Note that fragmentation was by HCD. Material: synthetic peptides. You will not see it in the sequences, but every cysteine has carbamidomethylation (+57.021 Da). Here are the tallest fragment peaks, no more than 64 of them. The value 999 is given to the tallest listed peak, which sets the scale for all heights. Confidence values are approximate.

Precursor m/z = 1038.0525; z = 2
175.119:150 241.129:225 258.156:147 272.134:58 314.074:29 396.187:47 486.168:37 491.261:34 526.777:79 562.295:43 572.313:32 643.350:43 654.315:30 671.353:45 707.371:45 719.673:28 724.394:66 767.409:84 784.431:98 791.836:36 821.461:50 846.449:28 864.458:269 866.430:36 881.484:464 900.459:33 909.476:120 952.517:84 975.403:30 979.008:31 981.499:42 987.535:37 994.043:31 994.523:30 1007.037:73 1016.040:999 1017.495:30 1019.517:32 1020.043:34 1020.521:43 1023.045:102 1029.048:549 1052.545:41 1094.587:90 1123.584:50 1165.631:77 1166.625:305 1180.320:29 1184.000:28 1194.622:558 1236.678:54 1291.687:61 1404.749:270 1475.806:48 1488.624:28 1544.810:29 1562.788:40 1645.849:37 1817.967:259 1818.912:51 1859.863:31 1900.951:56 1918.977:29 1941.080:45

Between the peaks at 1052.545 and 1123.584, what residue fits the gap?
The interval measures 71.039 and matches alanine (A), residue mass 71.037.

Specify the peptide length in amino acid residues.
22 residues in total.

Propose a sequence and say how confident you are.
TRPGTSAPAAAAAAPPPSTLNR (confident)

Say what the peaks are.
y1 = 175.119; b2-NH3 = 241.129; b2 = 258.156; y2-NH3 = 272.134; b11 2+ = 491.261; b12 2+ = 526.777; b13 2+ = 562.295; y5-H2O = 572.313; a7 = 643.350; b7-NH3 = 654.315; b7 = 671.353; y7-NH3 = 767.409; y7 = 784.431; y8-NH3 = 864.458; y8 = 881.484; y20-H2O 2+ = 900.459; y20 2+ = 909.476; y9 = 952.517; y21-NH3 2+ = 979.008; b11 = 981.499; y21 2+ = 987.535; prec-H2O 2+ = 1029.048; b12 = 1052.545; y11 = 1094.587; b13 = 1123.584; y12 = 1165.631; a14 = 1166.625; b14 = 1194.622; y13 = 1236.678; b15 = 1291.687; y15 = 1404.749; y16 = 1475.806; y17-H2O = 1544.810; y18-H2O = 1645.849; y20 = 1817.967; b21 = 1900.951

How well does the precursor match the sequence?
The calculated value is m/z 1038.0533, and the resulting error is -0.7 ppm.

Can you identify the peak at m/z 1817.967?
Ion y20 is the peak at m/z 1817.967: the last 20 residues (PGTSAPAAAAAAPPPSTLNR), charge 1+.

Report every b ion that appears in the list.
b2, b7, b11, b12, b13, b14, b15 and b21.

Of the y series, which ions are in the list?
y1, y7, y8, y9, y11, y12, y13, y15, y16, y20 and y21.